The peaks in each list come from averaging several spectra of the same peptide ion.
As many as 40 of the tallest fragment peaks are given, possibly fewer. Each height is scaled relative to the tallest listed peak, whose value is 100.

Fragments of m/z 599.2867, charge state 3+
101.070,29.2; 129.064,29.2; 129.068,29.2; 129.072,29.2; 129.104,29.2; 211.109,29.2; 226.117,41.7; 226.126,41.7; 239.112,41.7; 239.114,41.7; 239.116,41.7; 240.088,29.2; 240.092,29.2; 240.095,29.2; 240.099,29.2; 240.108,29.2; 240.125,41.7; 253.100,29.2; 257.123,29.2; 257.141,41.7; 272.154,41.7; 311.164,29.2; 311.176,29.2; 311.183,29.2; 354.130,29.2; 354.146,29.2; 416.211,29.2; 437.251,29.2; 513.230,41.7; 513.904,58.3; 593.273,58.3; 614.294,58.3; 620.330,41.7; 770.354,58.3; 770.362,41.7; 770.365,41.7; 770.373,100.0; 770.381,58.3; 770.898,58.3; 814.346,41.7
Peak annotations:
513.230,y4
814.346,y7
770.365,y15 2+
257.123,b2
239.114,b2-H2O
240.099,b2-NH3
101.070,a1
593.273,precursor-H2O 3+
311.176,PAAA internal
354.146,THD internal
416.211,TADK internal
Peptide matches:
1. QQPAAATADKAETHDEL, 0.90
Elemental formula: C74H118N22O30
Calculated mass: 1794.8384 Da
Cleavages seen: 3 of 16
Residues whose order the peaks leave open: P3-K10, A11-T13, H14-L17

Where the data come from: Material from Zea mays was analysed. Fragmentation was carried out by CID.